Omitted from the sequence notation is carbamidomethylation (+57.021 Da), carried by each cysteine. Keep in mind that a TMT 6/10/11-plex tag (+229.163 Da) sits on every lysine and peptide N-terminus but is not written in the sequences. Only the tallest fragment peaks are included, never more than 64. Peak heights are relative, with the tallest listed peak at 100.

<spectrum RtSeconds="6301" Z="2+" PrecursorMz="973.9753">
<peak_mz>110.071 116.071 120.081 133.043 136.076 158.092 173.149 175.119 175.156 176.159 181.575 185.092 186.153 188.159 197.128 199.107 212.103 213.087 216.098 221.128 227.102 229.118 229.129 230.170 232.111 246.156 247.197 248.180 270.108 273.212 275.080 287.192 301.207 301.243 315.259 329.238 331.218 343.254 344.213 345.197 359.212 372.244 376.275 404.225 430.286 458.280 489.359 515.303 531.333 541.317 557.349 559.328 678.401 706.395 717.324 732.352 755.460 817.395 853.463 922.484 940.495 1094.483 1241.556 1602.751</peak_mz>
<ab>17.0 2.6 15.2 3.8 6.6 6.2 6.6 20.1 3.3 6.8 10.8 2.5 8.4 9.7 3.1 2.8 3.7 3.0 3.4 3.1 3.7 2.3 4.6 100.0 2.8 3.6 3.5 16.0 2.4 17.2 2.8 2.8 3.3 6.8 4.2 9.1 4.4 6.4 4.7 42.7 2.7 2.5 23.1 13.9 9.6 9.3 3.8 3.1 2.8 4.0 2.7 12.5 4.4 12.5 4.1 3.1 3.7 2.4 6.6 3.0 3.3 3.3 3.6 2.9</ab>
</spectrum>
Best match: N[+0.9840]ITFFSTNCVEGTAR (secure, 99%)
Modifications: deamidation on N1
Formula: C81[13C]4H132N21[15N]O28S
Explained intensity: 55%
Bond coverage: 9 of 14
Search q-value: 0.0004
Taxon: Mus musculus
Residues whose order the peaks leave open: T7-E11, G12-T13
Peak identities: immonium F 120.081, immonium C(cam) 133.043, y1-NH3+ 158.092, y1+ 175.119, y2-NH3+ 229.129, whole tag 230.170, y2+ 246.156, b1+ 345.197, y4+ 404.225, a2+ 430.286, b2+ 458.280, a3+ 531.333, b3-H2O+ 541.317, b3+ 559.328, a4+ 678.401, b4+ 706.395, b5+ 853.463, b6-H2O+ 922.484, b6+ 940.495, y10+ 1094.483, y11+ 1241.556, y14+ 1602.751

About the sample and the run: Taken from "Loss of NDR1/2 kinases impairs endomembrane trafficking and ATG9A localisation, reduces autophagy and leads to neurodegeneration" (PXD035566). Sample species: Mus musculus. The proteins had been digested by trypsin. Mass spectrometer Orbitrap Eclipse, fragmentation HCD.